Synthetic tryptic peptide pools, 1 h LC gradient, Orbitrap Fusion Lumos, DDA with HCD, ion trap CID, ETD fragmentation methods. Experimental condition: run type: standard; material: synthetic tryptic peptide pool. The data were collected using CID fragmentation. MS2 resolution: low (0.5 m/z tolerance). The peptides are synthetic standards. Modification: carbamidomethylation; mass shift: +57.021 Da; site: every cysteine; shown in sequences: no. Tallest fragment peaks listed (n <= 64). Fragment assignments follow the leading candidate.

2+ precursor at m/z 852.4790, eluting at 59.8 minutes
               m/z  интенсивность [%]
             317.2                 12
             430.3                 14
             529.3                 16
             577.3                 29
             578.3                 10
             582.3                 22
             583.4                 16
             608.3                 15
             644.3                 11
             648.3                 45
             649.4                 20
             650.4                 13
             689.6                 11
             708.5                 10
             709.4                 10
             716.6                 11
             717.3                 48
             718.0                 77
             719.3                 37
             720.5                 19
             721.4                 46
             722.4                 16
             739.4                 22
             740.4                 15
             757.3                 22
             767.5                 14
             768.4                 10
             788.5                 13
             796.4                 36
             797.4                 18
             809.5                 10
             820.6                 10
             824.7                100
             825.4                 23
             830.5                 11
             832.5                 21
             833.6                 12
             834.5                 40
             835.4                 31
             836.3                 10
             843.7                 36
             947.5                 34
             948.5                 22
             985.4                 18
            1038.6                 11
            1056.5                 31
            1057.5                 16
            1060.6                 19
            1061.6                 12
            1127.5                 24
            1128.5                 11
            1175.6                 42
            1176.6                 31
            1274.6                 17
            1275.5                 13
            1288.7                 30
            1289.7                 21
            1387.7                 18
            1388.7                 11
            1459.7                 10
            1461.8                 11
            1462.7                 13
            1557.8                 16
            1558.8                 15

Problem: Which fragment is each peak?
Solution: y3 317.2 | y4 430.3 | b6 529.3 | y5 577.3 | y5 M+1 578.3 | b7 644.3 | y6 648.3 | y6 M+1 649.4 | y7 719.3 | y7 M+1 720.5 | b8-H2O 739.4 | b8 757.3 | y8 832.5 | y8 M+1 833.6 | p-H2O++ 843.7 | y9 947.5 | y9 M+1 948.5 | b10 985.4 | b11-H2O 1038.6 | b11 1056.5 | b11 M+1 1057.5 | y10 1060.6 | y10 M+1 1061.6 | b12 1127.5 | b12 M+1 1128.5 | y11 1175.6 | y11 M+1 1176.6 | b13 1274.6 | b13 M+1 1275.5 | y12 1288.7 | y12 M+1 1289.7 | b14 1387.7 | b14 M+1 1388.7 | b16 1557.8 | b16 M+1 1558.8

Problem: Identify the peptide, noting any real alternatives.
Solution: GGVAMLDLDLAAFLAVK (0.90)

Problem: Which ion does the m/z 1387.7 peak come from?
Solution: What appears at m/z 1387.7 is b14, namely the first 14 residues (GGVAMLDLDLAAFL), charge 1+.

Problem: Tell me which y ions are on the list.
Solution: y3, y4, y5, y6, y7, y8, y9, y10, y11 and y12.

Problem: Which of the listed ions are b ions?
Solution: b6, b7, b8, b10, b11, b12, b13, b14 and b16.